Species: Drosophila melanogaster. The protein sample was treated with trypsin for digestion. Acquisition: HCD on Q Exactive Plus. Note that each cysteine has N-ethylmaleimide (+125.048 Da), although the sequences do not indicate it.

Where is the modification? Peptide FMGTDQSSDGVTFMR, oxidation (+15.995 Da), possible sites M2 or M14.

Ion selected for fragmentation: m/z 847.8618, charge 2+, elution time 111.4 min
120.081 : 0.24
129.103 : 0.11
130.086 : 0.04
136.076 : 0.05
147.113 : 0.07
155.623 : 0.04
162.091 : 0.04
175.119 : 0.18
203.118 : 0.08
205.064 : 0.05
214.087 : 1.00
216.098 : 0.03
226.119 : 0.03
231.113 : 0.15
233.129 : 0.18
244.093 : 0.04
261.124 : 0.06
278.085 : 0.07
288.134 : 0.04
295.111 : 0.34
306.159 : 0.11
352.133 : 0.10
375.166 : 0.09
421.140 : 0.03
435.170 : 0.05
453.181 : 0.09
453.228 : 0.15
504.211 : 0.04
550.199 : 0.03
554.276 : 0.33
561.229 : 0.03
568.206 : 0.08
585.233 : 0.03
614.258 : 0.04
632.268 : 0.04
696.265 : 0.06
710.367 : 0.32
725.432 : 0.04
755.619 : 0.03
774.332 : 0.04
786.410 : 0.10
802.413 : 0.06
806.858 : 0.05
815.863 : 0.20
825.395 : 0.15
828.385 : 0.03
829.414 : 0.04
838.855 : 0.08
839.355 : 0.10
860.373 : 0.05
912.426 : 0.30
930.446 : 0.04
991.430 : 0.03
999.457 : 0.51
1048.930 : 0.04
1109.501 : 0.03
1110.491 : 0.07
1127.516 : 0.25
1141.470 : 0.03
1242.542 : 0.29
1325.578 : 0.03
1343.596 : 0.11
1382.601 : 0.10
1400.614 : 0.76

Judged by b2 at 295.111, y9 at 999.457 and y13 at 1400.614, the fit is to M2 and not to M14. It is on M2, making the peptide FM(ox)GTDQSSDGVTFMR.

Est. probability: 99%
Assignments: {"120.081": "imm F", "175.119": "y1", "205.064": "internal-M(ox)G", "216.098": "internal-QS", "231.113": "b2-CH4SO", "244.093": "internal-DQ", "288.134": "b3-CH4SO", "295.111": "b2", "306.159": "y2", "352.133": "b3", "421.140": "internal-M(ox)GTD", "435.170": "b4-H2O", "453.181": "b4", "453.228": "y3", "504.211": "b5-CH4SO", "550.199": "b5-H2O", "554.276": "y4", "568.206": "b5", "632.268": "b6-CH4SO", "696.265": "b6", "710.367": "y6", "774.332": "y14++", "815.863": "precursor-CH4SO++", "825.395": "y7", "838.855": "precursor-H2O++", "839.355": "precursor-NH3++", "912.426": "y8", "999.457": "y9", "1109.501": "y10-H2O", "1110.491": "y10-NH3", "1127.516": "y10", "1242.542": "y11", "1325.578": "y12-H2O", "1343.596": "y12", "1382.601": "y13-H2O", "1400.614": "y13"}